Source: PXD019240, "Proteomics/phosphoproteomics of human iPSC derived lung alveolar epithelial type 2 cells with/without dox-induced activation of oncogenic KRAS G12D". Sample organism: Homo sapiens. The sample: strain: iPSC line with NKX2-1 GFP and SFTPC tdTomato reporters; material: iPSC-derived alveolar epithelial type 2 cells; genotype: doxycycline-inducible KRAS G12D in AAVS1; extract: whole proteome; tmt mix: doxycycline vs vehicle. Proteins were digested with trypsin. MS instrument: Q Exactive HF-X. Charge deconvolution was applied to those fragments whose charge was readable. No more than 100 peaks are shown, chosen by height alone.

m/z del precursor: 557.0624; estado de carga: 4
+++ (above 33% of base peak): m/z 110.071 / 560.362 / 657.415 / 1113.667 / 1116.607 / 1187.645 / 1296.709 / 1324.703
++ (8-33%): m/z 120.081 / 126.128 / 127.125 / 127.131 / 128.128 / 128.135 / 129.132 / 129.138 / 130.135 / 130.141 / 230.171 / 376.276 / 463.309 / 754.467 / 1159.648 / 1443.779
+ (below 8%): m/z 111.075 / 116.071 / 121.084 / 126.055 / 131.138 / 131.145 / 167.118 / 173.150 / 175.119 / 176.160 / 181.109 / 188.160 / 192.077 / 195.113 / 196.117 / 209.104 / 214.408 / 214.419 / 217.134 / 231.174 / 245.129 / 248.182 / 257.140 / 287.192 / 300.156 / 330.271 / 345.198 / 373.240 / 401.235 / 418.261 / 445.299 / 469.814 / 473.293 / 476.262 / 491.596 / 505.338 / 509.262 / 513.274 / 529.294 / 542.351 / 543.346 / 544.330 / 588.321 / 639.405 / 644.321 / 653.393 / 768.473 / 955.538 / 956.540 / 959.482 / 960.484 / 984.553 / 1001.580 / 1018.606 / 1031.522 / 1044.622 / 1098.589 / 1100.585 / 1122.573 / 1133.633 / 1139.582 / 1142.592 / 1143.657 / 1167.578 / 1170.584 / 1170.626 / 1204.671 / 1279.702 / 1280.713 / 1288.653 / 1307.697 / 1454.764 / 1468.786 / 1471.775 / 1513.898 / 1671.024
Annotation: 376.276 y1 +K(tmt); 463.309 y2 +S; 560.362 y3 +P; 657.415 y4 +P; 754.467 y5 +P; 287.192 b1 +(tmt)-G; 401.235 b2 +N; 529.294 b3 +Q; 644.321 b4 +D; 1001.580 b5 +K(tmt); 1116.607 b6 +D; 1187.645 b7 +A; 1324.703 b8 +H; 1471.775 b9 +F; 588.321 b12+++ +PPP; 445.299 y2-H2O; 542.351 y3-H2O; 639.405 y4-H2O; 984.553 b5-NH3; 1098.589 b6-H2O; 1170.626 b7-NH3; 373.240 a2; 1159.648 a7; 1296.709 a8; 1443.779 a9; 167.118 PP-CO internal; 181.109 AH-CO internal; 195.113 PP internal; 209.104 AH internal; 217.134 FP-CO internal; 245.129 FP internal; 473.293 DK(tmt) internal; 544.330 K(tmt)DA internal; 110.071 imm. H; 120.081 imm. F; 230.171 whole tag; 126.128 reporter; 127.125 reporter; 127.131 reporter; 128.128 reporter; 128.135 reporter; 129.132 reporter; 129.138 reporter; 130.135 reporter; 130.141 reporter; 131.138 reporter; 131.145 reporter; 111.075 imm. H isotope; 121.084 imm. F isotope; 196.117 PP internal isotope; 231.174 whole tag isotope
Peptide: (tmt)-GNQDK(tmt)DAHFPPPSK(tmt)
Certainty: secure, 99%
Close rivals: -
Molecular formula: C91[13C]12H160N23[15N]3O28; Calculated monoisotopic mass: 2224.2209 Da; Intensity explained: 85%; Bonds covered: 13 of 13; From protein: OCIA domain-containing protein 2 (OCIAD2, Q56VL3); Protein positions: 8-21; Precursor neutral mass: 2224.220 Da